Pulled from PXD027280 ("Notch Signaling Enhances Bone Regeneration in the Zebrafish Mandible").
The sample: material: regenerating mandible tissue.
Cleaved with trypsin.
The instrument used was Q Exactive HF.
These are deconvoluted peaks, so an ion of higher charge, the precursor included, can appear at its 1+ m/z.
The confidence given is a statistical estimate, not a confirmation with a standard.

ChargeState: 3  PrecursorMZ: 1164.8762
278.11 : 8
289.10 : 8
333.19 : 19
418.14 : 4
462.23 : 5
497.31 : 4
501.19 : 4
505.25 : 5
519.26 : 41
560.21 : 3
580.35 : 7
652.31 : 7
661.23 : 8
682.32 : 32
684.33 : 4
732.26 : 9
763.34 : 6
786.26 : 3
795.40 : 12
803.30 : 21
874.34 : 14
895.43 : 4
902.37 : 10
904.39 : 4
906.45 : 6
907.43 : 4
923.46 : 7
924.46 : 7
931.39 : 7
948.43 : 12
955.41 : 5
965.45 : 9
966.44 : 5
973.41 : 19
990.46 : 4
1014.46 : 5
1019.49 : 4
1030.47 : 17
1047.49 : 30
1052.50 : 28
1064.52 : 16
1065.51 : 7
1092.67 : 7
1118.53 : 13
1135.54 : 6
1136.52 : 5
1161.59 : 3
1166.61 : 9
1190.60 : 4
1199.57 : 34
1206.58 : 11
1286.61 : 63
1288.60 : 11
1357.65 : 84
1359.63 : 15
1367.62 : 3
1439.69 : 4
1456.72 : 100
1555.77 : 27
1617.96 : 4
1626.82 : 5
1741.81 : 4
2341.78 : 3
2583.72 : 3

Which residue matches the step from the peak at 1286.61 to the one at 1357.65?
Spacing 71.04 -> alanine (A), residue mass 71.04.

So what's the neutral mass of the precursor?
The expression (m/z − 1.00728) × 3 evaluates to 3491.607 Da.

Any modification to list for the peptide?
Yes, modified as follows: carbamidomethylation on C12.

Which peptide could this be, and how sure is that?
YNLNFQNAVAAC(+57.02)QEQDAVVASFEQLYGEWK, probability 0.99

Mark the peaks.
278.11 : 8 [b_2+]
289.10 : 8 [int(C(+57.02)Q)]
333.19 : 19 [y_2+]
418.14 : 4 [int(C(+57.02)QE)]
462.23 : 5 [y_3+]
497.31 : 4 [?]
501.19 : 4 [int(QEQD)]
505.25 : 5 [b_4+]
519.26 : 41 [y_4+]
560.21 : 3 [?]
580.35 : 7 [?]
652.31 : 7 [b_5+]
661.23 : 8 [?]
682.32 : 32 [y_5+]
684.33 : 4 [?]
732.26 : 9 [?]
763.34 : 6 [b_6-NH3+]
786.26 : 3 [?]
795.40 : 12 [y_6+]
803.30 : 21 [?]
874.34 : 14 [?]
895.43 : 4 [?]
902.37 : 10 [?]
904.39 : 4 [?]
906.45 : 6 [y_7-NH3+]
907.43 : 4 [?]
923.46 : 7 [y_7+]
924.46 : 7 [y_7+ M+1]
931.39 : 7 [?]
948.43 : 12 [b_8-NH3+]
955.41 : 5 [?]
965.45 : 9 [b_8+]
966.44 : 5 [?]
973.41 : 19 [?]
990.46 : 4 [?]
1014.46 : 5 [?]
1019.49 : 4 [?]
1030.47 : 17 [?]
1047.49 : 30 [b_9-NH3+]
1052.50 : 28 [y_8+]
1064.52 : 16 [b_9+]
1065.51 : 7 [?]
1092.67 : 7 [?]
1118.53 : 13 [b_10-NH3+]
1135.54 : 6 [b_10+]
1136.52 : 5 [?]
1161.59 : 3 [?]
1166.61 : 9 [?]
1190.60 : 4 [?]
1199.57 : 34 [y_9+]
1206.58 : 11 [b_11+]
1286.61 : 63 [y_10+]
1288.60 : 11 [?]
1357.65 : 84 [y_11+]
1359.63 : 15 [?]
1367.62 : 3 [?]
1439.69 : 4 [y_12-NH3+]
1456.72 : 100 [y_12+]
1555.77 : 27 [y_13+]
1617.96 : 4 [?]
1626.82 : 5 [y_14+]
1741.81 : 4 [y_15+]
2341.78 : 3 [?]
2583.72 : 3 [?]

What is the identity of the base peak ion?
Assignment for m/z 1456.72: y_12+, i.e. the last 12 residues (VASFEQLYGEWK), charge 1+.